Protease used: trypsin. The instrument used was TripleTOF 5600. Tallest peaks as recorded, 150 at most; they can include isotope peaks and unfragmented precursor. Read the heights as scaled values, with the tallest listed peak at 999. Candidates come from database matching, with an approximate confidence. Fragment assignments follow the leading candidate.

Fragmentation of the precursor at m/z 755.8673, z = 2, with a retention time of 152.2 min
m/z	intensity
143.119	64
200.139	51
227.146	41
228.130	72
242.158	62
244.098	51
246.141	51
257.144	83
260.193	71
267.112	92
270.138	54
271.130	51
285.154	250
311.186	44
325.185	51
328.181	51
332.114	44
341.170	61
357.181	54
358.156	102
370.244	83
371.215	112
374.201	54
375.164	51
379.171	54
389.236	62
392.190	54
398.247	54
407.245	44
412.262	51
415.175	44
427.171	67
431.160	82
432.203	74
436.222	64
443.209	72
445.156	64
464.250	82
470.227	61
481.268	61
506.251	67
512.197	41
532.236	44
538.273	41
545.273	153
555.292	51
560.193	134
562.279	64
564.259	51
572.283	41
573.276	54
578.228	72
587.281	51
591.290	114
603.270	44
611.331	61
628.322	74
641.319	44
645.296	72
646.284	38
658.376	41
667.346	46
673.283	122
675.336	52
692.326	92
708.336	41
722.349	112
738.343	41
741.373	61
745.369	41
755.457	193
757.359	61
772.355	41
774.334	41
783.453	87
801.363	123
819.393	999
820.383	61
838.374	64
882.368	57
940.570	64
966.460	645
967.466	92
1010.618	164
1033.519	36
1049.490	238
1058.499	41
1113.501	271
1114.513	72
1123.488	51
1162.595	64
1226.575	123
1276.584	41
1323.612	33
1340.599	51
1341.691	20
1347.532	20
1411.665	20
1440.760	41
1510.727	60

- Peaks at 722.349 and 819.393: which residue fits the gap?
  The residue mass of proline (P) is 97.053, which matches the gap of 97.044.

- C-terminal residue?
  Lysine, K.

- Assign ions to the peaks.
  260.19 (y2 +LK), 389.24 (y3 +E), 591.29 (y5 +SD), 722.35 (y6 +M), 819.39 (y7 +P), 966.46 (y8 +F), 1113.50 (y9 +M[Oxidation]), 1226.58 (y10 +L), 1340.60 (y11 +N), 285.15 (b3 +GLN), 398.25 (b4 +L), 545.27 (b5 +M[Oxidation]), 573.28 (y5-H2O), 801.36 (y7-H2O), 1049.49 (y9-CH4SO), 1323.61 (y11-NH3), 772.36 (b7-NH3), 1058.50 (b10-CH4SO), 143.12 (a2), 370.24 (a4), 1510.73 (prec), 358.16 (int. DEL), 431.16 (int. PMSD), 673.28 (int. PMSDEL), 967.47 (y8 isotope), 1114.51 (y9 isotope)

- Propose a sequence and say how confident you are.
  GLNLM[Oxidation]FPMSDELK - confident

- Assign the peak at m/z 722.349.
  For m/z 722.349, the assignment is y6: the last 6 residues (MSDELK), charge 1+.